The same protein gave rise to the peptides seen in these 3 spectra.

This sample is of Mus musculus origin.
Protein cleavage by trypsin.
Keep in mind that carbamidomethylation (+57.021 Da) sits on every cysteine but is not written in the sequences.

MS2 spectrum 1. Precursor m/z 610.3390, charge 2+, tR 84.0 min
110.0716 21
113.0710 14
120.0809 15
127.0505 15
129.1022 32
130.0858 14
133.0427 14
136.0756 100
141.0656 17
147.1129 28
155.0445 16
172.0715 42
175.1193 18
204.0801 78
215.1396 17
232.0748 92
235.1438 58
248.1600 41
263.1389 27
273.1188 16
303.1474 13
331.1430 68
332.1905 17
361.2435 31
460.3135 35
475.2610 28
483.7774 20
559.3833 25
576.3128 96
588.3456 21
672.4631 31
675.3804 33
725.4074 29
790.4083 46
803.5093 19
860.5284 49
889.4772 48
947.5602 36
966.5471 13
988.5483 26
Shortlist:
* GNTSGMLVVITK (99%)
Fragment assignments:
y1 147.1129
y2 248.1600
y3 361.2435
y4 460.3135
y5 559.3833
y6 672.4631
y7 803.5093
y8 860.5284
y9 947.5602
b2 172.0715
b3 273.1188
y1-H2O 129.1022
y1-NH3 130.0858
b2-NH3 155.0445
Likely also present: CAVVDVPFGGAK/2 at m/z 610.31, with b2 232.0748, b3 331.1430, y4 332.1905, y6 576.3128, y7 675.3804, y8 790.4083, y9 889.4772, y10 988.5483

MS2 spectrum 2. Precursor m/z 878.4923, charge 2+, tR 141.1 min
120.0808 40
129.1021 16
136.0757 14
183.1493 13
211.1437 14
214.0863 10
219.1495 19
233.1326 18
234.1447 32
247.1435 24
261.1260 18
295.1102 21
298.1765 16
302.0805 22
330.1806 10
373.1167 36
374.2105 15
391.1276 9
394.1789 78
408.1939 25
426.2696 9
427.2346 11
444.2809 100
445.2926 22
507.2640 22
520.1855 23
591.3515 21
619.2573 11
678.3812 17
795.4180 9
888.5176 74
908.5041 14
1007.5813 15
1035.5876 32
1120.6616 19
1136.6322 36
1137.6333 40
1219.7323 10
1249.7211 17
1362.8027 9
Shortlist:
* VFM(+15.99)LLTFPLSFPISK (99%)
Fragment assignments:
y2 234.1447
y4 444.2809
y5 591.3515
y6 678.3812
y8 888.5176
y9 1035.5876
y10 1136.6322
y11 1249.7211
y12 1362.8027
b2 247.1435
b3 394.1789
b4 507.2640
y1-H2O 129.1021
y4-H2O 426.2696
b3-CH4SO 330.1806
a2 219.1495
internal PL-CO 183.1493
internal PL 211.1437
internal M(+15.99)L-CO 233.1326
internal M(+15.99)L 261.1260
internal FM(+15.99) 295.1102
internal PLS 298.1765
internal M(+15.99)LL 374.2105
internal FM(+15.99)L 408.1939
imm F 120.0808
y10 iso1 1137.6333

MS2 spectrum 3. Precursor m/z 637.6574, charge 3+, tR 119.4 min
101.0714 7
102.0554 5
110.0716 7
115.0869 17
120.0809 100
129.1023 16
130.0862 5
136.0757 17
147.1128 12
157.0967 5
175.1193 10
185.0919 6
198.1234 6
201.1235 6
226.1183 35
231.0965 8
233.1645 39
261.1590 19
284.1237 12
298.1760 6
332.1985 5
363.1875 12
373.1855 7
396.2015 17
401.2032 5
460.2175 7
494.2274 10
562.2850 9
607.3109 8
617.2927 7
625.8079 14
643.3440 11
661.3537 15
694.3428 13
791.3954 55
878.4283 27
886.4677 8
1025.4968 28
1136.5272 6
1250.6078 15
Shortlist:
* FLATEVPQFSPSLMSEK (99%)
Fragment assignments:
y1 147.1128
y3 363.1875
y4 494.2274
y5 607.3109
y6 694.3428
y7 791.3954
y7++ 396.2015
y8 878.4283
y9 1025.4968
y11 1250.6078
y11++ 625.8079
b2 261.1590
b3 332.1985
b5 562.2850
b6 661.3537
b8 886.4677
y1-H2O 129.1023
y1-NH3 130.0862
y10-NH3 1136.5272
y11-NH3++ 617.2927
b6-H2O 643.3440
a2 233.1645
internal SP-CO 157.0967
internal SP 185.0919
internal PQ-CO 198.1234
internal SL 201.1235
internal PQ 226.1183
internal TE 231.0965
internal PSL 298.1760
internal PQF 373.1855
internal ATEV 401.2032
internal PQFS 460.2175
imm Q 101.0714
imm E 102.0554
imm F 120.0809

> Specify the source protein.
Metal transporter CNNM4 (Cnnm4, Q69ZF7).

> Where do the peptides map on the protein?
GNTSGMLVVITK (123-134), VFMLLTFPLSFPISK (305-319), FLATEVPQFSPSLMSEK (554-570).

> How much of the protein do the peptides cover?
The peptides cover 44 of the 771 residues, i.e. 6%.